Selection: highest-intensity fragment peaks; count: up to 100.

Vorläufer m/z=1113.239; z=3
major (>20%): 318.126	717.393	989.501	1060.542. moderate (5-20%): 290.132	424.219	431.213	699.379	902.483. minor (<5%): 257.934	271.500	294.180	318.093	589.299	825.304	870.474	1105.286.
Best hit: MWILNEFPFPVKAETFVEVASGQPPTQFK (0.90)
Modifications: none
Molecular formula: C159H233N35O42S
Matched intensity: 92%
Bond coverage: 7 of 28
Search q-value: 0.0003
Stretches of unproven order: M1-W2, L4-V19, G22-Q23, P24-Q27, F28-K29
Annotated peaks: y6 717.393 | y9 989.501 | b2 318.126 | y10 1060.542 | a2 290.132 | b3 431.213 | y6-H2O 699.379 | y8 902.483 | internal QPPT 424.219 | y2 294.180

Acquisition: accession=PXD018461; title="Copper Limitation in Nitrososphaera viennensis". Biological source: Nitrososphaera viennensis EN76. Sample details: strain: EN76; material: cells; treatment: copper limitation (TETA chelator); time: 13 days; extract: TRIzol protein extract. The proteins underwent trypsin digestion. Instrument: Q Exactive Plus. Peaks come from MaxQuant's processed lists, in which most multiply charged fragments are given as 1+.